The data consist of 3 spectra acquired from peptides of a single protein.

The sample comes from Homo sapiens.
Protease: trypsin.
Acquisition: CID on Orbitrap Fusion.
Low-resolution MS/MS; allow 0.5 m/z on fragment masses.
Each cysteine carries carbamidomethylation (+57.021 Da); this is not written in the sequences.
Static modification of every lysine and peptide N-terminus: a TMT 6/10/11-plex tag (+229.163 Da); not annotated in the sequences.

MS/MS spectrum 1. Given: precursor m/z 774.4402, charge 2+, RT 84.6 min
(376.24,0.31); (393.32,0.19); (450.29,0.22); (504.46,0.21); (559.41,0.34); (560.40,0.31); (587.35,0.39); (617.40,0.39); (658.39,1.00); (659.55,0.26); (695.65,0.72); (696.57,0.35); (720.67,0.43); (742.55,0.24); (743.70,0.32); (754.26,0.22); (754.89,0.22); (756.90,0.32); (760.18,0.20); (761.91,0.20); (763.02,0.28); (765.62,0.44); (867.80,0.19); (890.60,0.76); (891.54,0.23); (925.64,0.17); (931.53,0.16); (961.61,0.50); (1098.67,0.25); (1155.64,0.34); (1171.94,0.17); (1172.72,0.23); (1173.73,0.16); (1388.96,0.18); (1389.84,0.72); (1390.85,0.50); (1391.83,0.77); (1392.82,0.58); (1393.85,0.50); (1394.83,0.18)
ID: YGHALCLQK [99%]
Assigned peaks: y1 at 376.24; y2 at 504.46; y3 at 617.40; y5 at 890.60; y6 at 961.61; y7 at 1098.67; y8 at 1155.64; b1 at 393.32; b2 at 450.29; b3 at 587.35; b4 at 658.39; b6 at 931.53; b8 at 1172.72; a3 at 559.41; prec-H2O^2 at 765.62; b4 13C at 659.55; y5 13C at 891.54; b8 13C at 1173.73

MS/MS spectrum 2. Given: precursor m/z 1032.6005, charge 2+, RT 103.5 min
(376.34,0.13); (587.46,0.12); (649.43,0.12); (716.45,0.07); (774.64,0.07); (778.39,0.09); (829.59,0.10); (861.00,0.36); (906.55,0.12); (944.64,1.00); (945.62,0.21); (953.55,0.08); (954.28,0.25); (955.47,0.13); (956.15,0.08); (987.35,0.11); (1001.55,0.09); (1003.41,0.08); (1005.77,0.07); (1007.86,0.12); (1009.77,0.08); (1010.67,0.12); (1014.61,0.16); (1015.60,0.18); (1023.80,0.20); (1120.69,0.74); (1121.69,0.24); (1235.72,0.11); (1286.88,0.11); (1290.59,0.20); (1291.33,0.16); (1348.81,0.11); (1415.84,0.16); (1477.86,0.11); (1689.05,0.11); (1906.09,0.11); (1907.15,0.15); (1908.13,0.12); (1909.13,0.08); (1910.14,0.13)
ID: KELDTIQECIK [99%]
Assigned peaks: y1 at 376.34; y3 at 649.43; y4 at 778.39; y5 at 906.55; y7 at 1120.69; y8 at 1235.72; y9 at 1348.81; y10 at 1477.86; b1 at 587.46; b2 at 716.45; b3 at 829.59; b4 at 944.64; b7 at 1286.88; b8 at 1415.84; b10 at 1689.05; y6-H2O at 1001.55; prec-H2O^2 at 1023.80; b4 13C at 945.62; y7 13C at 1121.69

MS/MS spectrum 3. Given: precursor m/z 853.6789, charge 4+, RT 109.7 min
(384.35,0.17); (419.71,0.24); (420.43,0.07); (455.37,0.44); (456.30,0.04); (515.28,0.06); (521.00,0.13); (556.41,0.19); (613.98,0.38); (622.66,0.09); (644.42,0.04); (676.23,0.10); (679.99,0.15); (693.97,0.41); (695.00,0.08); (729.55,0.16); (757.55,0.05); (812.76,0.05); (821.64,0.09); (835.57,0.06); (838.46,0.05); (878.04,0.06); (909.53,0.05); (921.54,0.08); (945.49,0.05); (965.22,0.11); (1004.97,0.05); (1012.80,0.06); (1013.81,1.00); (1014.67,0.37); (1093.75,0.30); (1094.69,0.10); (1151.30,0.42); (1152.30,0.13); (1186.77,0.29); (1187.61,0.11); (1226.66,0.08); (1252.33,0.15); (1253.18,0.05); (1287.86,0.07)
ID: TALHDAAMADCPSSIQLLCDHGASVNAK [99%]
Assigned peaks: y10^2 at 644.42; y12^2 at 757.55; y13^2 at 821.64; y14^2 at 878.04; y15^2 at 921.54; y16^2 at 965.22; y17^2 at 1013.81; y17^3 at 676.23; y18^2 at 1093.75; y19^2 at 1151.30; y20^2 at 1186.77; y21^2 at 1252.33; b3 at 515.28; b6 at 838.46; b6^2 at 419.71; b7 at 909.53; b7^2 at 455.37; b8^2 at 521.00; b9^2 at 556.41; b10 at 1226.66; b10^2 at 613.98; b11^2 at 693.97; b5^2 or b2-H2O at 384.35; y18^3 or y5-H2O at 729.55

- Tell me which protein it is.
  Uveal autoantigen with coiled-coil domains and ankyrin repeats (UACA, Q9BZF9).

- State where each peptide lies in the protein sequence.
  YGHALCLQK (111-119), TALHDAAMADCPSSIQLLCDHGASVNAK (136-163), KELDTIQECIK (972-982).

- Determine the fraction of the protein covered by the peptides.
  48 of 1416 residues covered (3%).